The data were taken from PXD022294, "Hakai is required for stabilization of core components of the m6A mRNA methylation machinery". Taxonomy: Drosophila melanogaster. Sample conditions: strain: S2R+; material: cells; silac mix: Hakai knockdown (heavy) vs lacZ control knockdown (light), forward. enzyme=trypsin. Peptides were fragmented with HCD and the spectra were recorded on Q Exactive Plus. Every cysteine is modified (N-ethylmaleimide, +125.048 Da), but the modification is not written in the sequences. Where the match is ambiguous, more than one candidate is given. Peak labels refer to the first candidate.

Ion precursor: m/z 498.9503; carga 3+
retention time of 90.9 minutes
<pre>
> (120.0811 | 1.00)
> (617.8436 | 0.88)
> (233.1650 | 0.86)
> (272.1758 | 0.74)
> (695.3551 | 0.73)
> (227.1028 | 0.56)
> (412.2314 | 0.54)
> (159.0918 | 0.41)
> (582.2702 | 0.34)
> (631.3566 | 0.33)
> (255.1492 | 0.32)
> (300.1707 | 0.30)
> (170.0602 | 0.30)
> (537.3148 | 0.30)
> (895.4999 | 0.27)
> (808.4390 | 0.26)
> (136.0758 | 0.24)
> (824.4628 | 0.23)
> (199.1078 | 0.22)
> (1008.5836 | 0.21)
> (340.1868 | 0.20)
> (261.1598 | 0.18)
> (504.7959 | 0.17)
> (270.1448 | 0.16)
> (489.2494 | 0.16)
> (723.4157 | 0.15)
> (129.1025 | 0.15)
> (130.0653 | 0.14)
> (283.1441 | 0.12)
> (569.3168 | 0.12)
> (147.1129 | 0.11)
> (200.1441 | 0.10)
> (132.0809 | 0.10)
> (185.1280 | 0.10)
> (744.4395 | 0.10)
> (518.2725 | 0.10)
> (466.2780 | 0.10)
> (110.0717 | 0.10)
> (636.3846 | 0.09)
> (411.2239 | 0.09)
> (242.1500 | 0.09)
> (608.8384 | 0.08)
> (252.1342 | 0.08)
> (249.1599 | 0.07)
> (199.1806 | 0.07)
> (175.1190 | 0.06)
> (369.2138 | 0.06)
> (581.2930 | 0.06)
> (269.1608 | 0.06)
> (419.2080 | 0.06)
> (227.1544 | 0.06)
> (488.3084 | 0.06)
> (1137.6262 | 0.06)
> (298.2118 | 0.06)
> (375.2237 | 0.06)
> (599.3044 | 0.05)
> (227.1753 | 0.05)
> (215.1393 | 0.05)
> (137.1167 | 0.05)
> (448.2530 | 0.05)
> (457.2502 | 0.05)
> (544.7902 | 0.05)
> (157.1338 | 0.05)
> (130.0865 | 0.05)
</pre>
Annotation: 120.0811 [imm. F] | 129.1025 [y1-H2O] | 130.0865 [y1-NH3] | 136.0758 [imm. Y] | 147.1129 [y1] | 233.1650 [a2] | 261.1598 [b2] | 269.1608 [y4++] | 340.1868 [int(PEI)] | 411.2239 [int(PEIA)] | 412.2314 [y11+++] | 448.2530 [y8++] | 466.2780 [y3] | 504.7959 [y9++] | 537.3148 [y4] | 569.3168 [y10++] | 599.3044 [int(PEIATS)] | 608.8384 [y11-H2O++] | 617.8436 [y11++] | 636.3846 [y5] | 723.4157 [y6] | 824.4628 [y7] | 895.4999 [y8] | 1008.5836 [y9] | 1137.6262 [y10]
Suggested sequence: LFPEIATSVAYRK
ID confidence: high
Lower-ranked matches: n/a
Theoretical neutral mass: 1493.8242 Da
Precursor error: +3.2 ppm
Backbone bonds with an ion: 10 of 12
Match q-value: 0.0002
Source protein: Acyl-coenzyme A oxidase (Acox57D-p, Q7K0I0)
Protein positions: 351-363
Observed mass: 1493.829 Da
Probably mixed in: WLIYM(+15.99)PR (2+), giving 175.1190 [y1] | 300.1707 [b2] | 419.2080 [y3] | 582.2702 [y4] | 695.3551 [y5] | 808.4390 [y6]